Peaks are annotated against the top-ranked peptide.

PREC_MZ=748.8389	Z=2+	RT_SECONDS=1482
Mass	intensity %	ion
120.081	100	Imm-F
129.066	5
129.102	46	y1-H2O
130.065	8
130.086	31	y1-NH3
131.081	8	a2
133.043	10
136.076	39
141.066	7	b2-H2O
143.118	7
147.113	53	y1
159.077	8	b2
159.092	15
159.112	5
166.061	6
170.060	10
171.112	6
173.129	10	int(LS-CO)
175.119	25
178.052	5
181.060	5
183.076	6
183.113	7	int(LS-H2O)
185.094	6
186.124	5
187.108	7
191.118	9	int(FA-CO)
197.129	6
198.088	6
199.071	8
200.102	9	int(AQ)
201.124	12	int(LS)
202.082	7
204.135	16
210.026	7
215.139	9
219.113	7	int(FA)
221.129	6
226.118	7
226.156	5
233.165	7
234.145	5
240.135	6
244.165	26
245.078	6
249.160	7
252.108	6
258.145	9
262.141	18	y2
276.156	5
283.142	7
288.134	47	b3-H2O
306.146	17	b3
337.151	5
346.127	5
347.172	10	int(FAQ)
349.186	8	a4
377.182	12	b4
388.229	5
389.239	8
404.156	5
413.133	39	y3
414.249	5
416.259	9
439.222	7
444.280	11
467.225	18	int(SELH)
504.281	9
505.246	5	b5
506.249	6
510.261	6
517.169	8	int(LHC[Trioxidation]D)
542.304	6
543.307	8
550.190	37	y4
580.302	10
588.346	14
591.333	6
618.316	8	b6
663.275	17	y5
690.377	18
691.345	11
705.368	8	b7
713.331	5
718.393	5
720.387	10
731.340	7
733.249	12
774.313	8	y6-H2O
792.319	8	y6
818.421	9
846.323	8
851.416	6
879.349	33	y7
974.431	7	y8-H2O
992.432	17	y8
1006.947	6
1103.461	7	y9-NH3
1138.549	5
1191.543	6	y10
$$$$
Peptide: GTFAQLSELHC[Trioxidation]DK (90%)
Modified residues: trioxidation on C11
Formula: C62H97N17O24S
Mass error: +1.3 ppm
Share of listed intensity explained: 53%
Backbone bonds with an ion: 11 of 12
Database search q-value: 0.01
Precursor neutral mass: 1495.663 Da
Order not shown by the fragments: G1-T2

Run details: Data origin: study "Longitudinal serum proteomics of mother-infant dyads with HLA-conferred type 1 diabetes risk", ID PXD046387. Origin (species): Homo sapiens. Conditions of this sample: material: cord blood serum; clinical group: HLA-conferred type 1 diabetes risk; time: birth. Enzyme: trypsin. MS2 spectra: HCD, acquired on Q Exactive HF.